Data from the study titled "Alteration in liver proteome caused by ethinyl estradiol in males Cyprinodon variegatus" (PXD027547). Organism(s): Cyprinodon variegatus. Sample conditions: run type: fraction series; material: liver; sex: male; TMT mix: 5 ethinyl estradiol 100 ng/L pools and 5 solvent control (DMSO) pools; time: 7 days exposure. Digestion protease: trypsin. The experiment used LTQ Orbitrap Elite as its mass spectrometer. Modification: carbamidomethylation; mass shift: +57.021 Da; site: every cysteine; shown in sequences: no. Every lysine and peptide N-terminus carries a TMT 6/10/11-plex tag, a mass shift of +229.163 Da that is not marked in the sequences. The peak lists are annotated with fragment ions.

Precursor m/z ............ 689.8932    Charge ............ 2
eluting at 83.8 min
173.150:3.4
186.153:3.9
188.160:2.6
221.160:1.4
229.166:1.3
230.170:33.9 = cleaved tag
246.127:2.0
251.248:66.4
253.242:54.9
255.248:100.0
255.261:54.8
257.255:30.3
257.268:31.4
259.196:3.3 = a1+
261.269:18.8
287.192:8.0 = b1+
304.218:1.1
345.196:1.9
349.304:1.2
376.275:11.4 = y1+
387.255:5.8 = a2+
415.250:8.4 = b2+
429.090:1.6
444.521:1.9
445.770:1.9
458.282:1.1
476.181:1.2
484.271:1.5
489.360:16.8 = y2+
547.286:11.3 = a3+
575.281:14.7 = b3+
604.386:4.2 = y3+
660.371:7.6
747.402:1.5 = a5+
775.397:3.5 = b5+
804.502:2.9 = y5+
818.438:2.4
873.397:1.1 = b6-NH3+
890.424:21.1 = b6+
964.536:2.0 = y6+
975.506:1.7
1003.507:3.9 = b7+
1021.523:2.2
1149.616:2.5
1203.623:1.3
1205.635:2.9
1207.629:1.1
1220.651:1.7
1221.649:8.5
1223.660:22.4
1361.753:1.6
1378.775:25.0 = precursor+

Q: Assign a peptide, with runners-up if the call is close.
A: GQCISDLK - 0.99

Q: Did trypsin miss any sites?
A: No missed cleavages.

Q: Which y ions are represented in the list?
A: y1, y2, y3, y5 and y6.

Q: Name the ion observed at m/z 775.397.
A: m/z 775.397 = b5+; the first 5 residues (GQCIS), charge 1+.